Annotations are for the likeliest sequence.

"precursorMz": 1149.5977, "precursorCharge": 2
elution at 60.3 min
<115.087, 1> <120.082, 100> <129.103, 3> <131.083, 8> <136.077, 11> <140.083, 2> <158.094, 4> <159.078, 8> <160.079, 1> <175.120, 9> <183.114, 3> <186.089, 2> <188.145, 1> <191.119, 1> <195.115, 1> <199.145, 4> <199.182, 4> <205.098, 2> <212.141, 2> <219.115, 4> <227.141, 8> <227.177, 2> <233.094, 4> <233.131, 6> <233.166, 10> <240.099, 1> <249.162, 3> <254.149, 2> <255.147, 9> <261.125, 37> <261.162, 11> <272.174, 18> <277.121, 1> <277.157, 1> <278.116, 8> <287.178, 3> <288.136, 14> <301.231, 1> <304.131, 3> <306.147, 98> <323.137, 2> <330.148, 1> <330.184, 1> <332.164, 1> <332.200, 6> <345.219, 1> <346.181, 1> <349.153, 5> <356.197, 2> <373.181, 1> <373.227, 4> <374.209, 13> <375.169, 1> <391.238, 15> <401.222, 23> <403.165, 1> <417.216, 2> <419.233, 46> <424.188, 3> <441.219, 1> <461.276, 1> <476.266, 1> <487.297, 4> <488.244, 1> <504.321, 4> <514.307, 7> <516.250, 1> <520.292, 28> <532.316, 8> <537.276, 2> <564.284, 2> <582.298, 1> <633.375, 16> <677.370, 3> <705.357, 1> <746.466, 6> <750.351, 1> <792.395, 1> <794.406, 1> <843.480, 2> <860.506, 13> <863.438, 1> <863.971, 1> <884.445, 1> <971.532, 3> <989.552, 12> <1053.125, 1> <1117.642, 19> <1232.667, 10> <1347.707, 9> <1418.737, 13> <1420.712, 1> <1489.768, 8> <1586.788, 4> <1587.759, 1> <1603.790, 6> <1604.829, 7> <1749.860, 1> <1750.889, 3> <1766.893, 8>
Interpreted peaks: 120.082 = imm F, 306.147 = b3, 419.233 = b4, 520.292 = y4, 401.222 = b4-18, 1117.642 = y9, 272.174 = y2, 633.375 = y5, 391.238 = a4, 288.136 = b3-18, 1418.737 = y12, 860.506 = y7, 989.552 = y8, 261.162 = int(FL), 136.077 = imm Y, 233.166 = int(FL-28), 1232.667 = y10, 255.147 = y2-17, 1347.707 = y11, 175.120 = y1, 532.316 = b5, 159.078 = b2, 1766.893 = y15, 131.083 = a2, 278.116 = int(YN), 1489.768 = y13, 514.307 = b5-18, 746.466 = y6, 332.200 = int(AFL), 349.153 = int(YNA), 1586.788 = y14-17, 199.182 = int(LI-28), 504.321 = a5, 158.094 = y1-17, 219.115 = int(AF), 249.162 = int(IY-28), 971.532 = y8-18, 677.370 = b6-18, 843.480 = y7-17, 186.089 = int(NA), 227.177 = int(LI), 191.119 = int(AF-28), 863.438 = b8-17, 277.157 = int(IY), 1749.860 = y15-17, 346.181 = int(TFP), 792.395 = b7-17, 160.079 = b2 isotope
Rank 1: SAFLIYNAADDKENLITFPR (high)
Chemical formula: C105H160N26O32 | Precursor error: +5.1 ppm | Matched intensity: 79% | Backbone bonds with an ion: 16 of 19 | Protein: Acetyl-coenzyme A thioesterase (ACOT12, Q8WYK0) | Taxon: Homo sapiens | Observed mass: 2297.181 Da | Order taken from the database: S1-A2, Y6-N7, T17-F18

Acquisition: The biological source of the sample is Homo sapiens. These are HCD spectra.